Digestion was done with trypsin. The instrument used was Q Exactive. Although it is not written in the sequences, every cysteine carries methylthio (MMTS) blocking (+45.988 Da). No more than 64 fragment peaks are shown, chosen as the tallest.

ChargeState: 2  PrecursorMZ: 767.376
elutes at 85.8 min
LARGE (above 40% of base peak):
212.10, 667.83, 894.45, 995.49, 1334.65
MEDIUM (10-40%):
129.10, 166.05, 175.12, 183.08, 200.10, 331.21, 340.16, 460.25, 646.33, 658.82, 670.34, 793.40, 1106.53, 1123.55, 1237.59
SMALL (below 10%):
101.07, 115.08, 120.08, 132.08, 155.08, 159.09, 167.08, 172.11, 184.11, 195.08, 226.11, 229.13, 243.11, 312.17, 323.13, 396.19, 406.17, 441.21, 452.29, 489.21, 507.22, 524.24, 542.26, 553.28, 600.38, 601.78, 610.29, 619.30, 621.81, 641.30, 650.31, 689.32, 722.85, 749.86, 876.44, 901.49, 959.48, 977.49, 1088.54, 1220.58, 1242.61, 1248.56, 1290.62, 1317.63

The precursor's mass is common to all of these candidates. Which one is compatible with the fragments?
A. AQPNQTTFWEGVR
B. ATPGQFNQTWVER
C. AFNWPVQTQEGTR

Choice A, AQPNQTTFWEGVR.

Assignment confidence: firm
Annotated peaks: 101.07 imm Q, 172.11 a2+, 175.12 y1+, 183.08 b2-NH3+, 200.10 b2+, 212.10 internal PN, 243.11 internal NQ, 331.21 y3+, 340.16 internal QPN, 441.21 internal PNQT, 460.25 y4+, 542.26 internal PNQTT, 553.28 y9-H2O++, 610.29 y10-H2O++, 619.30 y10++, 646.33 y5+, 658.82 y11-H2O++, 667.83 y11++, 689.32 internal PNQTTF, 722.85 y12-H2O++, 793.40 y6+, 876.44 y7-H2O+, 894.45 y7+, 977.49 y8-H2O+, 995.49 y8+, 1106.53 y9-NH3+, 1123.55 y9+, 1220.58 y10-NH3+, 1237.59 y10+, 1317.63 y11-NH3+, 1334.65 y11+